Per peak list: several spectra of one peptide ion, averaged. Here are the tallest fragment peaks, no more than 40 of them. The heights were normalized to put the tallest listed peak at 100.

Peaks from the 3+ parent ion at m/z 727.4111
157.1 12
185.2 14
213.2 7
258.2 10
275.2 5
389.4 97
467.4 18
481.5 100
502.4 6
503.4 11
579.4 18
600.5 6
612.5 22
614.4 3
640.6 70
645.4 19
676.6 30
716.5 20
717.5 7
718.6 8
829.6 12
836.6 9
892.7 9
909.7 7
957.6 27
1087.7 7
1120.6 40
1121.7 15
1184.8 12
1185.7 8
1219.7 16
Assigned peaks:
| m/z | ion |
|---|---|
| 275.2 | y2 |
| 503.4 | y4 |
| 645.4 | y6 |
| 716.5 | y7 |
| 829.6 | y8 |
| 957.6 | y10 |
| 1120.6 | y11 |
| 1219.7 | y12 |
| 258.2 | b2 |
| 640.6 | b6 |
| 389.4 | b7^2+ |
| 481.5 | b9^2+ |
| 612.5 | b11^2+ |
| 676.6 | b13^2+ |
| 909.7 | y18-H2O^2+ |
| 717.5 | y7 iso1 |
| 1121.7 | y11 iso1 |
Ranked matches:
1. RTSVPVHALVYGALAAADLQK (confident)
Elemental formula: C98H162N28O28 | Monoisotopic mass: 2179.2113 Da | Matched intensity: 79% | Backbone bonds with an ion: 11 of 20

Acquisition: Sample organism: Zea mays. The experiment used HCD for fragmentation. Fragments were measured at unit resolution, so match them within 0.5 m/z.